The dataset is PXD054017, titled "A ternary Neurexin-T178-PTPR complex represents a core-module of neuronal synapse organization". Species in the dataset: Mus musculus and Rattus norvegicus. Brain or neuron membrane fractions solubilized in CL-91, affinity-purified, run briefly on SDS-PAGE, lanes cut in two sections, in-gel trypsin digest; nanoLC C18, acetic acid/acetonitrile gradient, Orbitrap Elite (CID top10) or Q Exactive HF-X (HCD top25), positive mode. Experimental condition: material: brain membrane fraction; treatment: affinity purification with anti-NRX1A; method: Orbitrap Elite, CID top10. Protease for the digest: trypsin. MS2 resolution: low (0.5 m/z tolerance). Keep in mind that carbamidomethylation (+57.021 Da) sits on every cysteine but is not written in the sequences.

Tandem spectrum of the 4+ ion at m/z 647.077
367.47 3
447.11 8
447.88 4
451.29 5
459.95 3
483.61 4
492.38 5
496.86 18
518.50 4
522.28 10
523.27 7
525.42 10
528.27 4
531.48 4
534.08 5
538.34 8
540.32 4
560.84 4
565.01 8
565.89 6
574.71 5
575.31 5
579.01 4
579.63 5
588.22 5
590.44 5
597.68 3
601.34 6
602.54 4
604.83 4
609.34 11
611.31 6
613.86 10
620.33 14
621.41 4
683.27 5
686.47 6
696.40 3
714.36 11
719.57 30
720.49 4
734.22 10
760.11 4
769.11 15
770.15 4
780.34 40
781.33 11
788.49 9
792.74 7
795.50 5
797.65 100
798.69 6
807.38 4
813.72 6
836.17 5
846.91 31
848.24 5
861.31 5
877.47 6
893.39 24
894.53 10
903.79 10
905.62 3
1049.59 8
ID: HDDGLLEIVGVYGSFHCAQIQVK (confidence 99%)
Chemical formula: C115H177N31O35S
Theoretical neutral mass: 2584.2744 Da
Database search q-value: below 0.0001
Protein: Diacylglycerol kinase epsilon (Dgke, Q9R1C6)
Position in protein: 469-491
Taxon: Mus musculus
Annotation: 496.86 (b9 2+), 525.42 (b10 2+), 538.34 (b5), 609.34 (y10 2+), 686.47 (y6), 719.57 (y12 2+ or b14-H2O 2+), 769.11 (y13 2+), 780.34 (b7), 781.33 (b7 isotope), 788.49 (y14-H2O 2+), 797.65 (y14 2+), 846.91 (y15 2+), 893.39 (b8), 894.53 (b8 isotope), 903.79 (y16 2+), 1049.59 (b10)